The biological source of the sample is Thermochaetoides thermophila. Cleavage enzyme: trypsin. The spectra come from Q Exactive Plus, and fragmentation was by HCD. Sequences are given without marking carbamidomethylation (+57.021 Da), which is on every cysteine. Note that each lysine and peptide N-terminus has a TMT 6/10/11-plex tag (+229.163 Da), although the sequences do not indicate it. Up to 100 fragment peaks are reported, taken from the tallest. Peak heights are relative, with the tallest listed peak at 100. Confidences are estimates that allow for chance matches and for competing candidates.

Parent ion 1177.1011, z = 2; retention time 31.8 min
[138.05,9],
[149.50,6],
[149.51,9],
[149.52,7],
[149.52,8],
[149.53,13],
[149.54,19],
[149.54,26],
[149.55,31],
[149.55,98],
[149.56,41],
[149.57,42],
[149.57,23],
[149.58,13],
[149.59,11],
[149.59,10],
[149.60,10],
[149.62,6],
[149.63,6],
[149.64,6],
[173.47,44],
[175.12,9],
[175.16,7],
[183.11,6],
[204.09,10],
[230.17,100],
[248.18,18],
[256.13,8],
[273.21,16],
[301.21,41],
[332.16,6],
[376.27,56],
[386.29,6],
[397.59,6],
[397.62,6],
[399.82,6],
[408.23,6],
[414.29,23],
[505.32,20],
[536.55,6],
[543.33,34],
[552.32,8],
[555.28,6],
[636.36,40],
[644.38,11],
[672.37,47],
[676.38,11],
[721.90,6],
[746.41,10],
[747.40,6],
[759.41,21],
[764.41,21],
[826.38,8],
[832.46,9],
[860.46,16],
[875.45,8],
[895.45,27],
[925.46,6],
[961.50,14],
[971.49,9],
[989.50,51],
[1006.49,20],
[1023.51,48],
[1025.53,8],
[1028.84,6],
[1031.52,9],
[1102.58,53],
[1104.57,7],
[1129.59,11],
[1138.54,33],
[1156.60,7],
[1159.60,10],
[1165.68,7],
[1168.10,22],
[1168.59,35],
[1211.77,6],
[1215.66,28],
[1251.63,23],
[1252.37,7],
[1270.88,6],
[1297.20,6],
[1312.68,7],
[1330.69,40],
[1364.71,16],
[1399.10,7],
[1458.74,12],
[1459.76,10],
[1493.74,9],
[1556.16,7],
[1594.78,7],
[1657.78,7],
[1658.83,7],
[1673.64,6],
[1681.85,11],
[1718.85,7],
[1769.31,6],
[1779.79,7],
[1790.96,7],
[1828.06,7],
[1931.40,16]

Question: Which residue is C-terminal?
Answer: Lysine, symbol K.

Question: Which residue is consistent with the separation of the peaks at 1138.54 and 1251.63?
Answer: Delta = 113.09; match: leucine or isoleucine (L/I) (residue mass 113.08).

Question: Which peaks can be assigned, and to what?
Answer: 230.17 = tag ion | 273.21 = a1 | 301.21 = b1 | 376.27 = y1 | 386.29 = a2 | 414.29 = b2 | 505.32 = y2 | 543.33 = b3 | 636.36 = y3 | 644.38 = a4 | 672.37 = b4 | 746.41 = y4-18 | 759.41 = b5 | 764.41 = y4 | 832.46 = a6 | 860.46 = b6 | 895.45 = y5 | 961.50 = a7 | 971.49 = b7-18 | 989.50 = b7 | 1006.49 = y6-17 | 1023.51 = y6 | 1102.58 = b8 | 1138.54 = y7 | 1168.10 = p-18^2 | 1168.59 = p-17^2 | 1215.66 = b9 | 1251.63 = y8 | 1312.68 = b10-18 | 1330.69 = b10 | 1364.71 = y9 | 1458.74 = b11 | 1493.74 = y10

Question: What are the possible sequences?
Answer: ALEESTELIDQMQMEK
Conf.: 99%